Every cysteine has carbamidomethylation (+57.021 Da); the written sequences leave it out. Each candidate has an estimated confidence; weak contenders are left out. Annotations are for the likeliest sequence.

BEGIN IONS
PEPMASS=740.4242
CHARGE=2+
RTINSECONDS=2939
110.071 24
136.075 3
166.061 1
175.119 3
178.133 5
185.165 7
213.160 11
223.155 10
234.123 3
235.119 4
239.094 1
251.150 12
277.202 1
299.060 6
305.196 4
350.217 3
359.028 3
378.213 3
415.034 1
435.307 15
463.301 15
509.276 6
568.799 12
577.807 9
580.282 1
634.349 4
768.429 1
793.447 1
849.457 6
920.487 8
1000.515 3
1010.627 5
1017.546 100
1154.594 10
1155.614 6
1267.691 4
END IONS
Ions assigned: 175.119 is y1, 849.457 is y7, 920.487 is y8, 1017.546 is y9, 509.276 is y9^2, 577.807 is y10^2, 1267.691 is y11, 634.349 is y11^2, 213.160 is b2, 463.301 is b4, 1000.515 is y9-NH3, 185.165 is a2, 435.307 is a4, 223.155 is int. LH-CO, 235.119 is int. HP, 251.150 is int. LH, 350.217 is int. VLH, 110.071 is H immonium, 136.075 is Y immonium
Sequence: IVLHPAGYQNVLR [confident]
Modifications: none | Chemical formula: C68H110N20O17 | Theoretical neutral mass: 1478.8358 Da | Precursor error: -1.3 ppm | Matched intensity: 79% | Species: Homo sapiens | Order not fixed by the main ion series: I1-V2, G7-L12

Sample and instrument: Sample origin: Homo sapiens. Fragmentation by HCD.